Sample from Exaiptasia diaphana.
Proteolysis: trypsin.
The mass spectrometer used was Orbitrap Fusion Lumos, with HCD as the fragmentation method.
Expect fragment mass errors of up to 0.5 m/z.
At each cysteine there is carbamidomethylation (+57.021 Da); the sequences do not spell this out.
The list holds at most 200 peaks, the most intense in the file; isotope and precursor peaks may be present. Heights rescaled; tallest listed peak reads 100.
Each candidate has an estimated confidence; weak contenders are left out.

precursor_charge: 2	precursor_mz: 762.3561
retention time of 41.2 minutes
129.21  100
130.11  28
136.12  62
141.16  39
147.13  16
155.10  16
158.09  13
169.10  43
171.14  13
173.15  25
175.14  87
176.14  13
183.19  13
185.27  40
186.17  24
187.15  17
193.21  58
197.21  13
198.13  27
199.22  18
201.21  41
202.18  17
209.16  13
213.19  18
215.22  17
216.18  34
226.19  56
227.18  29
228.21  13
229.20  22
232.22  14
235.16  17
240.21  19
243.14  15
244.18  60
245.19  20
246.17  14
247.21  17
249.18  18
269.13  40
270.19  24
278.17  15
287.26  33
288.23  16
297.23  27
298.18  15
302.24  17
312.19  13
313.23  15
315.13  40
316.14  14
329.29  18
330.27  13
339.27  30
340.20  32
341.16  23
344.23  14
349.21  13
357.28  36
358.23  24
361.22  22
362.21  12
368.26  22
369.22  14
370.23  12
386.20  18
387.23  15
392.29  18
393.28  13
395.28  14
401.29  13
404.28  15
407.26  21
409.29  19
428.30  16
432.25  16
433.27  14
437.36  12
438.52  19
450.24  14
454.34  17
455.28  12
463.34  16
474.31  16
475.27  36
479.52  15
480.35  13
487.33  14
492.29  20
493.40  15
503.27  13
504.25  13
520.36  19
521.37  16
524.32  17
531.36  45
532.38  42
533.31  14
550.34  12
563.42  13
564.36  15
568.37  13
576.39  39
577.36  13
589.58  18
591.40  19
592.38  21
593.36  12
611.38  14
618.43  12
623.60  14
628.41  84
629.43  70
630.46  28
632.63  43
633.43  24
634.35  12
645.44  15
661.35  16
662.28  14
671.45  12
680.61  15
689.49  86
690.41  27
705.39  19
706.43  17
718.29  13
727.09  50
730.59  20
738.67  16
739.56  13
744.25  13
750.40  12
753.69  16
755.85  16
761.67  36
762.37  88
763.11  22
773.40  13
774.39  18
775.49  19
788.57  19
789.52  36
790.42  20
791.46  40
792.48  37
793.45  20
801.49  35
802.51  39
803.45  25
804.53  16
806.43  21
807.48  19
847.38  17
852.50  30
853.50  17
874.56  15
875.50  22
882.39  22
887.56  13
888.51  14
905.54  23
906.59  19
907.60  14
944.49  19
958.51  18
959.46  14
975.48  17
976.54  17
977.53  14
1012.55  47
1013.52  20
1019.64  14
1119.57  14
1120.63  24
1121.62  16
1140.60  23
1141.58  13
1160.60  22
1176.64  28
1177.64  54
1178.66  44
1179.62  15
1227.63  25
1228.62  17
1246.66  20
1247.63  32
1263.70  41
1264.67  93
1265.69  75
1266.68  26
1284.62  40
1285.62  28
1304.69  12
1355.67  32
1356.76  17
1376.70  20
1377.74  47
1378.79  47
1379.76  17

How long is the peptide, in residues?
Residues: 14.

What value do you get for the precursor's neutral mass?
Multiplying (m/z − 1.00728) by 2 gives a neutral mass of 1522.698 Da.

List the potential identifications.
APAGSQCYITGWGR (confidence 0.99)

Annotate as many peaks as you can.
136.12 imm. Y, 141.16 a2, 169.10 b2, 175.14 y1, 232.22 y2, 240.21 b3, 297.23 b4, 475.27 y4, 576.39 y5, 577.36 y5 isotope, 689.49 y6, 690.41 y6 isotope, 727.09 y13²⁺, 753.69 precursor-H2O²⁺, 852.50 y7, 853.50 y7 isotope, 1012.55 y8, 1013.52 y8 isotope, 1140.60 y9, 1141.58 y9 isotope, 1227.63 y10, 1228.62 y10 isotope, 1284.62 y11, 1285.62 y11 isotope, 1355.67 y12, 1356.76 y12 isotope

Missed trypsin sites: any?
Zero missed sites.